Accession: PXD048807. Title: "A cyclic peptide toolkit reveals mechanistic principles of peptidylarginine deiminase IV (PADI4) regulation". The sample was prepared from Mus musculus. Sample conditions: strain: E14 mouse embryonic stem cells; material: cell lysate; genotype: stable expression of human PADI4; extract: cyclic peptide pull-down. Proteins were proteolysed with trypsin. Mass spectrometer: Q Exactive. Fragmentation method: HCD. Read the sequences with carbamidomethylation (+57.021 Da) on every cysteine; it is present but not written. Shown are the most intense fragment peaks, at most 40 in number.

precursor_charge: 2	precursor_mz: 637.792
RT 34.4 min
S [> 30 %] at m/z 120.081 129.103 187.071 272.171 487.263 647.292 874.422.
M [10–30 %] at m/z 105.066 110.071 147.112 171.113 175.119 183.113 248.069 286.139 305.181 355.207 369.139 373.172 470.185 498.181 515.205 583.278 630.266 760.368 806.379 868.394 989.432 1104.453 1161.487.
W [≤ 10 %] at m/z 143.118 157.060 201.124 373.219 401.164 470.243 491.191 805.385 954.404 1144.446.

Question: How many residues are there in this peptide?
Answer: A total of 11 residues.

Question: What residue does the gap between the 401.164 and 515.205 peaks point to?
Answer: The gap comes to 114.041. The residue that fits is asparagine (N), residue mass 114.043.

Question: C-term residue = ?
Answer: Arginine, R.

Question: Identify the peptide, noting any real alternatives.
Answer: LGDDNLCNTPR
P(correct): 0.99

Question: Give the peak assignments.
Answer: a2 at 143.118 | b2 at 171.113 | y1 at 175.119 | y2 at 272.171 | b3 at 286.139 | y3-18 at 355.207 | a4 at 373.172 | y3 at 373.219 | b4 at 401.164 | y4-17 at 470.243 | y4 at 487.263 | b5-17 at 498.181 | b5 at 515.205 | y5-17 at 630.266 | y5 at 647.292 | y6 at 760.368 | y7 at 874.422 | y8 at 989.432 | y9 at 1104.453 | y10-17 at 1144.446 | y10 at 1161.487

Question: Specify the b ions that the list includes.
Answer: b2, b3, b4 and b5.

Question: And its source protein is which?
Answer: Cell division control protein 6 homolog (Cdc6, O89033), residues 60 to 70.

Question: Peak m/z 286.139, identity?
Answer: The peak at m/z 286.139 is assigned to b3, which represents the first 3 residues (LGD), charge 1+.